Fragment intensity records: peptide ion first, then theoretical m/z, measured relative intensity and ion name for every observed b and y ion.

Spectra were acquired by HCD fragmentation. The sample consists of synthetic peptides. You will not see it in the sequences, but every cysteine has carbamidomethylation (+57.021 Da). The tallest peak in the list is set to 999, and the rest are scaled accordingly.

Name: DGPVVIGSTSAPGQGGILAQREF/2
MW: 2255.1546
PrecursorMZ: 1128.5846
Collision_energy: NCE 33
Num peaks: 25
270.108 380 b(3)
369.177 869 b(4)
451.230 140 y(3)
468.245 999 b(5)
579.289 170 y(4)
581.329 240 b(6)
636.838 90 y(12) 2+
638.351 90 b(7)
650.326 270 y(5)
725.383 60 b(8)
763.410 200 y(6)
826.430 30 b(9)
876.494 20 y(7)
913.463 20 b(10)
933.515 60 y(8)
984.500 20 b(11)
990.537 170 y(9)
1118.595 40 y(10)
1175.617 40 y(11)
1272.670 779 y(12)
1343.707 120 y(13)
1430.739 120 y(14)
1531.786 40 y(15)
1618.818 20 y(16)
1675.840 50 y(17)

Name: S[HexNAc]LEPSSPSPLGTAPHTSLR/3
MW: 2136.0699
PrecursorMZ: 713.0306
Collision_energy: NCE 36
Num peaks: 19
175.119 180 y(1)
355.701 50 y(6) 2+
375.235 70 y(3)
470.254 150 y(9) 2+
476.283 60 y(4)
575.322 549 y(11) 2+
667.365 440 y(13) 2+
710.394 679 y(6)
710.881 230 y(14) 2+
781.432 240 y(7)
802.923 999 y(16) 2+
882.479 230 y(8)
939.501 519 y(9)
1052.585 70 y(10)
1149.637 809 y(11)
1236.670 240 y(12)
1333.722 849 y(13)
1507.786 60 y(15)
1604.839 190 y(16)

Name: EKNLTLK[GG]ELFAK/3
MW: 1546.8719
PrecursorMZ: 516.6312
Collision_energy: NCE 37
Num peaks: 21
147.113 819 y(1)
183.113 80 y(3) 2+
218.150 999 y(2)
258.145 150 b(2)
365.218 969 y(3)
372.188 470 b(3)
425.245 150 y(6) 2+
478.302 669 y(4)
481.787 120 y(7) 2+
485.272 340 b(4)
532.311 50 y(8) 2+
586.320 120 b(5)
588.853 40 y(9) 2+
592.338 20 b(9) 2+
607.345 939 y(5)
699.404 110 b(6)
849.483 320 y(6)
941.541 20 b(7)
962.567 90 y(7)
1063.615 60 y(8)
1176.699 10 y(9)

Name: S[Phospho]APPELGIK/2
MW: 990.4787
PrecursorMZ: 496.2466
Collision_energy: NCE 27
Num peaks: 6
147.113 20 y(1)
239.043 10 b(2)
377.229 999 y(7) 2+
430.302 10 y(4)
656.398 330 y(6)
753.451 210 y(7)

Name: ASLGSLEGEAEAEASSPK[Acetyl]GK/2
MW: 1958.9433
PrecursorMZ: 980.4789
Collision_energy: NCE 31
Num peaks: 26
147.113 20 y(1)
159.076 30 b(2)
204.134 90 y(2)
272.160 10 b(3)
329.182 60 b(4)
374.240 70 y(3)
416.214 60 b(5)
471.293 999 y(4)
529.298 30 b(6)
558.325 330 y(5)
645.357 260 y(6)
658.341 10 b(7)
716.394 320 y(7)
844.405 50 b(9)
845.436 210 y(8)
915.442 10 b(10)
916.473 350 y(9)
1044.484 20 b(11)
1045.516 260 y(10)
1116.553 360 y(11)
1245.596 100 y(12)
1302.617 549 y(13)
1431.660 250 y(14)
1544.744 90 y(15)
1631.776 30 y(16)
1688.797 40 y(17)

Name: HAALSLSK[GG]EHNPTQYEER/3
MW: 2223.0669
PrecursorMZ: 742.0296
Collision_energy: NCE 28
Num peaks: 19
175.119 100 y(1)
209.103 789 b(2)
280.140 180 b(3)
304.162 150 y(2)
393.224 160 b(4)
587.268 80 y(9) 2+
594.810 140 b(10) 2+
596.267 80 y(4)
651.831 350 b(11) 2+
872.916 80 y(13) 2+
916.432 400 y(14) 2+
922.427 709 y(7)
960.964 130 b(16) 2+
972.974 210 y(15) 2+
1008.493 999 y(16) 2+
1036.469 280 y(8)
1044.011 569 y(17) 2+
1051.553 80 b(9)
1173.528 110 y(9)

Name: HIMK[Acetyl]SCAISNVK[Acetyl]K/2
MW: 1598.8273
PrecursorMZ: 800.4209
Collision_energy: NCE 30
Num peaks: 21
147.113 80 y(1)
251.150 739 b(2)
317.218 629 y(2)
382.191 60 b(3)
530.330 80 y(4)
552.296 230 b(4)
617.362 350 y(5)
639.328 70 b(5)
642.315 70 b(11) 2+
730.446 100 y(6)
801.483 100 y(7)
870.396 250 b(7)
961.514 150 y(8)
983.480 300 b(8)
1048.546 300 y(9)
1070.512 60 b(9)
1184.555 190 b(10)
1218.651 280 y(10)
1283.624 440 b(11)
1349.692 999 y(11)
1462.776 170 y(12)

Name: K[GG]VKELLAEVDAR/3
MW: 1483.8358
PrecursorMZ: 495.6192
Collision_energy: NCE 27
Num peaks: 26
175.119 50 y(1)
230.629 30 y(4) 2+
246.156 400 y(2)
295.151 20 y(5) 2+
300.179 10 b(4) 2+
330.669 80 y(6) 2+
342.214 80 b(2)
356.721 90 b(5) 2+
361.183 300 y(3)
387.211 20 y(7) 2+
413.263 140 b(6) 2+
448.782 80 b(7) 2+
460.251 460 y(4)
470.309 20 b(3)
513.303 90 b(8) 2+
572.322 50 y(10) 2+
589.294 689 y(5)
599.351 100 b(4)
620.351 10 b(10) 2+
660.331 999 y(6)
712.435 519 b(5)
773.415 110 y(7)
825.519 250 b(6)
886.499 10 y(8)
896.556 120 b(7)
1025.599 60 b(8)

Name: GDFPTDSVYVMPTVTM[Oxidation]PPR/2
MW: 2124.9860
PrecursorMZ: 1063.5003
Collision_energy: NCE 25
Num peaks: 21
320.124 20 b(3)
369.224 140 y(3)
516.260 20 y(4)
617.308 80 y(5)
633.251 40 b(6)
716.376 20 y(6)
720.284 40 b(7)
817.424 20 y(7)
819.352 170 b(8)
903.942 380 y(16) 2+
914.476 999 y(8)
977.476 130 y(17) 2+
982.415 140 b(9)
1045.517 719 y(9)
1081.484 230 b(10)
1144.585 320 y(10)
1212.524 180 b(11)
1307.649 659 y(11)
1406.717 130 y(12)
1493.749 90 y(13)
1608.776 40 y(14)

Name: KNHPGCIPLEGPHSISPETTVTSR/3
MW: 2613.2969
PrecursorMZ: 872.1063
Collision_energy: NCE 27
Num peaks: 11
380.204 428 b(3)
719.356 143 b(13) 2+
734.873 285 y(14) 2+
762.872 143 b(14) 2+
819.414 285 b(15) 2+
862.930 428 b(16) 2+
890.458 428 y(8)
904.446 285 b(8)
977.490 428 y(9)
1118.057 999 y(21) 2+
1177.606 143 y(11)

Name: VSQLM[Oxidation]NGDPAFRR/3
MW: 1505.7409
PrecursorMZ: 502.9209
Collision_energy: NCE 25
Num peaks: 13
175.119 40 y(1)
187.108 130 b(2)
315.166 50 b(3)
323.693 519 y(5) 2+
409.717 50 y(7) 2+
428.250 20 b(4)
466.738 110 y(8) 2+
540.256 290 y(9) 2+
596.798 589 y(10) 2+
646.378 150 y(5)
660.828 549 y(11) 2+
704.344 999 y(12) 2+
861.377 50 b(8)

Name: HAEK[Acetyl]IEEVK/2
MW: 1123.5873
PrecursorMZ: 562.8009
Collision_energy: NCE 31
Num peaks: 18
147.113 709 y(1)
209.103 639 b(2)
246.181 559 y(2)
254.629 50 b(4) 2+
311.171 50 b(5) 2+
338.146 180 b(3)
375.224 140 y(3)
375.693 130 b(6) 2+
440.214 40 b(7) 2+
504.266 160 y(4)
508.251 400 b(4)
617.350 130 y(5)
621.336 509 b(5)
750.378 559 b(6)
879.421 999 b(7)
916.499 529 y(7)
978.489 340 b(8)
987.536 559 y(8)